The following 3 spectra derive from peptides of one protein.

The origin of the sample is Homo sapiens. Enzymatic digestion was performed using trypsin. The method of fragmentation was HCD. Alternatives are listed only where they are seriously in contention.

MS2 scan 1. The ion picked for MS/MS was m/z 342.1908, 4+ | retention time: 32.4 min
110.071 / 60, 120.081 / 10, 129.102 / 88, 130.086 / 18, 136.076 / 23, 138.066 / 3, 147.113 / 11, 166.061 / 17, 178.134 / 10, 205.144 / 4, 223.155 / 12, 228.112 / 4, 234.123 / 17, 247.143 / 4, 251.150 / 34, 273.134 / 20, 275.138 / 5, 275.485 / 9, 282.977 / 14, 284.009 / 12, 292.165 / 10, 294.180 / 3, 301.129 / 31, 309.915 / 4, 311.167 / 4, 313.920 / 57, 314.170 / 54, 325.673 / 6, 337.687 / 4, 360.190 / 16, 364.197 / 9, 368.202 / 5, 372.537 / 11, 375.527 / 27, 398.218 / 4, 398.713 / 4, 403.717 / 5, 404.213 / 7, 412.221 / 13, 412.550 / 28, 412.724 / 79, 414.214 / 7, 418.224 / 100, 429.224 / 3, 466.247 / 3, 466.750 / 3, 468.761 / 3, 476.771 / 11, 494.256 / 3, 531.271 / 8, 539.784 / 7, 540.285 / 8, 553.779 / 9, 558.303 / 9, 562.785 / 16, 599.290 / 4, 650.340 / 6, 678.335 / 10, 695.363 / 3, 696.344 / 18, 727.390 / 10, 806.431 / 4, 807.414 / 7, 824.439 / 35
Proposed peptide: LHYKPNRYFK - 99%
Assignments:
y1: 147.11
y2: 294.18
y5: 727.39
y5 2+: 364.20
y6: 824.44
y6 2+: 412.72
y6 3+: 275.49
y7 2+: 476.77
y8 2+: 558.30
y8 3+: 372.54
y9 3+: 418.22
y9 4+: 313.92
b2: 251.15
b3: 414.21
y1-H2O: 129.10
y1-NH3: 130.09
y6-NH3: 807.41
y6-NH3 2+: 404.21
b6-H2O 2+: 368.20
a2: 223.16
prec-H2O 4+: 337.69
internal HY-CO: 273.13
internal YK: 292.17
internal HY: 301.13
internal HYK: 429.22
internal PNRYF: 678.34
imm H: 110.07
imm F: 120.08
imm Y: 136.08
y9 4+ iso1: 314.17

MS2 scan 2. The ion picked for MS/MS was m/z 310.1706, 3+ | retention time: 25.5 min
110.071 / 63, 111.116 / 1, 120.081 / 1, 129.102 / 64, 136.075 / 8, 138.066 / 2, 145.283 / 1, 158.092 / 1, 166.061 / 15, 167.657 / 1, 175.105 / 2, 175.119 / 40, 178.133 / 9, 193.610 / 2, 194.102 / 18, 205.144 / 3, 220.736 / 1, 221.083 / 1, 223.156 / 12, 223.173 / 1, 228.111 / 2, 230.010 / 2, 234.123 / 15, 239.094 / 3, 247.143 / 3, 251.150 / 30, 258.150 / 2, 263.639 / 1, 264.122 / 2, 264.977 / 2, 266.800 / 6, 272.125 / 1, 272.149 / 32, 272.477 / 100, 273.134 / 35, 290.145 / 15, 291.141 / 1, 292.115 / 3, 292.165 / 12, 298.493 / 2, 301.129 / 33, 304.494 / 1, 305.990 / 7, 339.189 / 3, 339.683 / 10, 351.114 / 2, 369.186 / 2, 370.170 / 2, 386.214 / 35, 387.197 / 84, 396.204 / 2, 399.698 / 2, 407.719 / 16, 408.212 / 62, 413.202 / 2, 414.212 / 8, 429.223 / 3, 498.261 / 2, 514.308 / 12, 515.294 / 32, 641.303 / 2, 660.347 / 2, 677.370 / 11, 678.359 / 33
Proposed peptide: LHYKPN[Deamidated]R - 99%
Assignments:
y1: 175.12
y2: 290.15
y3: 387.20
y3 2+: 194.10
y4: 515.29
y4 2+: 258.15
y5: 678.36
y5 2+: 339.68
y6 2+: 408.21
y6 3+: 272.48
b2: 251.15
b3: 414.21
y1-NH3: 158.09
y3-NH3: 370.17
y4-NH3: 498.26
y6-NH3 2+: 399.70
b3-H2O: 396.20
b6-NH3 2+: 369.19
a2: 223.16
a3: 386.21
prec-NH3 3+: 304.49
internal HY-CO: 273.13
internal YK: 292.17
internal HY: 301.13
internal HYK: 429.22
imm H: 110.07
imm Y: 136.08

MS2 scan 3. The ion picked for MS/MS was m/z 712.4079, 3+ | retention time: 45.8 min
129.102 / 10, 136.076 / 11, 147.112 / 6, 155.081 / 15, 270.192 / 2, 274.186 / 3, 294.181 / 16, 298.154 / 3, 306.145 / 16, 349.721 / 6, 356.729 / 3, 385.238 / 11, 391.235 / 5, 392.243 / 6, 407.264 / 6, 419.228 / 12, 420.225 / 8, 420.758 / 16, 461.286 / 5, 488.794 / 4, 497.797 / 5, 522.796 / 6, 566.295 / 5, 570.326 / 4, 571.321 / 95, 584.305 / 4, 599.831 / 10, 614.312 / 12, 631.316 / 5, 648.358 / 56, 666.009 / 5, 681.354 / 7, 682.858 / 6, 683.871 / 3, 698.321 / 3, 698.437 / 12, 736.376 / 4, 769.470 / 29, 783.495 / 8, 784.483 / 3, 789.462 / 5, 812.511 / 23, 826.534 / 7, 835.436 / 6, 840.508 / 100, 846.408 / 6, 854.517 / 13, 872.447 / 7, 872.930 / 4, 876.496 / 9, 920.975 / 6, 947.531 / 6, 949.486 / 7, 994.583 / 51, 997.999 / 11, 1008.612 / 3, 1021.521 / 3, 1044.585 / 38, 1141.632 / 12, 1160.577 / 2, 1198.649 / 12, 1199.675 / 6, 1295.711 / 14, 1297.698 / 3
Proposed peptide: LRPFLAAAPGPPASSAAVWKK - 99%
Assignments:
y1: 147.11
y3: 461.29
y7: 789.46
y8: 876.50
y9: 947.53
y10: 1044.59
y10 2+: 522.80
y11: 1141.63
y11 2+: 571.32
y12: 1198.65
y12 2+: 599.83
y13: 1295.71
y13 2+: 648.36
y14 2+: 683.87
b2: 270.19
b6: 698.44
b6 2+: 349.72
b7: 769.47
b7 2+: 385.24
b8: 840.51
b8 2+: 420.76
b10: 994.58
b10 2+: 497.80
y1-H2O: 129.10
b10-H2O 2+: 488.79
a8: 812.51
internal PG: 155.08
internal PGPPA: 420.23

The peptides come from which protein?
Zinc finger protein 414 (ZNF414, Q96IQ9).

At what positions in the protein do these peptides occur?
LHYKPNR (168-174), LHYKPNRYFK (168-177), LRPFLAAAPGPPASSAAVWKK (269-289).

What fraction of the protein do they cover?
Residue count: 31 covered of 312 total (10%).